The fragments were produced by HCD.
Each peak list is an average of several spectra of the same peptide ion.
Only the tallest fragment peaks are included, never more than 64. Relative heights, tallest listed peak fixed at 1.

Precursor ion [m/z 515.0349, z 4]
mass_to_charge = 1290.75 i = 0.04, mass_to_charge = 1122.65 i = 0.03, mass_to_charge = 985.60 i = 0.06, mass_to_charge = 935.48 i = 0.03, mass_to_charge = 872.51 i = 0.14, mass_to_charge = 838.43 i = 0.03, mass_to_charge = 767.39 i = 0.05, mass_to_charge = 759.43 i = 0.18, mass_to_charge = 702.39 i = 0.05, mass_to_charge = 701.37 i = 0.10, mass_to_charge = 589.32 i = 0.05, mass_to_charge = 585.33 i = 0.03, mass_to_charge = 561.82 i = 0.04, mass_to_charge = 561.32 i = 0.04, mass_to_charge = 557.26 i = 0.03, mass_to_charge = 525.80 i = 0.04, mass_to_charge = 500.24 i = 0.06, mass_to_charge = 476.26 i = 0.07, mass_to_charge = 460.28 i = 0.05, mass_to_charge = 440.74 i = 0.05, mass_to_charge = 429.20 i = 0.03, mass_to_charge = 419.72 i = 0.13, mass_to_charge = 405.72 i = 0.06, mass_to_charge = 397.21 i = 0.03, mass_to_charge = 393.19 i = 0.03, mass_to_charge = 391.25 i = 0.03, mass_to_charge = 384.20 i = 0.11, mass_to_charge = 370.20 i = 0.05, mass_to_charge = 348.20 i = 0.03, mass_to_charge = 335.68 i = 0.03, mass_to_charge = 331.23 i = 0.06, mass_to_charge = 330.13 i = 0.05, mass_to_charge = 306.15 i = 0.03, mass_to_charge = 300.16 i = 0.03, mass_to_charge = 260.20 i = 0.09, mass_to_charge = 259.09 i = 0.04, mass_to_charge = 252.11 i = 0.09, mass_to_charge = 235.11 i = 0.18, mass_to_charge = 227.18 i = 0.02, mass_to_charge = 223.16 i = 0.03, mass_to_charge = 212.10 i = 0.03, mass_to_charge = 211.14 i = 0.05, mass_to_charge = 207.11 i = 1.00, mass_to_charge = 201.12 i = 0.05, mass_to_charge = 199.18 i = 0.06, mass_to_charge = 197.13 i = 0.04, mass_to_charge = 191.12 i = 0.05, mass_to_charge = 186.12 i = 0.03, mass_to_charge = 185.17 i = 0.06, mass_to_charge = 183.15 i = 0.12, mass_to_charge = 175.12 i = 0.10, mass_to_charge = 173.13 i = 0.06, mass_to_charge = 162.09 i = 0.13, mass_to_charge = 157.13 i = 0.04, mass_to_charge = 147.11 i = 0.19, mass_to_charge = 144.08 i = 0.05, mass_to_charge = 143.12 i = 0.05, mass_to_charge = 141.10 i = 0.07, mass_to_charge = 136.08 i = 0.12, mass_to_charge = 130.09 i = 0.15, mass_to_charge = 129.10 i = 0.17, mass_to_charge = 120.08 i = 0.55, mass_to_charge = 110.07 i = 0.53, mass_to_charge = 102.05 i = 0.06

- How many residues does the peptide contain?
  Its length is 19 residues.

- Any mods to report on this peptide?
  None.

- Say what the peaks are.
  imm. E (102.05) | imm. H (110.07) | imm. F (120.08) | y1-H2O (129.10) | y1-NH3 (130.09) | y1 (147.11) | int(PL-CO) (183.15) | int(LI-CO) (199.18) | a2 (207.11) | int(PL) (211.14) | int(NP) (212.10) | int(LI) (227.18) | b2 (235.11) | int(HN) (252.11) | int(EE) (259.09) | y2 (260.20) | int(GIE) (300.16) | int(PAH) (306.15) | int(EEA) (330.13) | y3 (331.23) | int(PLH) (348.20) | b7 2+ (384.20) | int(GIEE) (429.20) | y4 (460.28) | y10 2+ (561.82) | y5 (589.32) | y7 (759.43) | b7 (767.39) | y8 (872.51) | b9 (935.48) | y9 (985.60) | y10 (1122.65) | y12 (1290.75)

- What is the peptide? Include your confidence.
  SFAPLHNPAHLIGIEEALK (secure)

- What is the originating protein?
  Acetate kinase (ackA, P0A6A3), residues 118 to 136.